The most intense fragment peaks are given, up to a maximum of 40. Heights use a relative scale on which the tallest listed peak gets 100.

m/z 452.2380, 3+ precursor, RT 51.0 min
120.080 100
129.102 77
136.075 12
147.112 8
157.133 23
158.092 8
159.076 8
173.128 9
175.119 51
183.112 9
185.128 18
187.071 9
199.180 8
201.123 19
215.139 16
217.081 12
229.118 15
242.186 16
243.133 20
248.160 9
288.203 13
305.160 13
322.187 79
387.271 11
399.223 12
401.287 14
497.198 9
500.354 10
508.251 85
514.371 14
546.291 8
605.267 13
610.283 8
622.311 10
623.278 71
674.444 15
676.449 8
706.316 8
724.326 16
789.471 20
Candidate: LKLEFTDGEFR
How sure: confident, 98%
Mods: none
Theoretical neutral mass: 1353.6929 Da
Protein's organism: Escherichia coli
Neutral mass: 1353.692 Da
Order not shown by the fragments: L1-K2, L3-F5, G8-E9
Fragment annotation:
* 120.080 = Imm-F
* 508.251 = y(4)
* 322.187 = y(2)
* 623.278 = y(5)
* 175.119 = y(1)
* 243.133 = int LE
* 215.139 = int LE-CO
* 724.326 = y(6)
* 242.186 = b(2)
* 605.267 = y(5)-H2O
* 305.160 = y(2)-NH3
* 217.081 = int TD
* 187.071 = int GE
* 158.092 = y(1)-NH3
* 706.316 = y(6)-H2O
* 159.076 = int GE-CO

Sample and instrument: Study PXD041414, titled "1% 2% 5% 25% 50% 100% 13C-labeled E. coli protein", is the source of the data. The sample analysed here came from Escherichia coli. Sample details: material: cells; medium: M9 minimal medium with glucose; extract: TCA-acetone protein extract, FASP tryptic digest; treatment: 13C-glucose labelling; dose: 5% 13C atom abundance. The digestion used trypsin. Tandem mass spectra were obtained on Orbitrap Fusion by means of HCD fragmentation.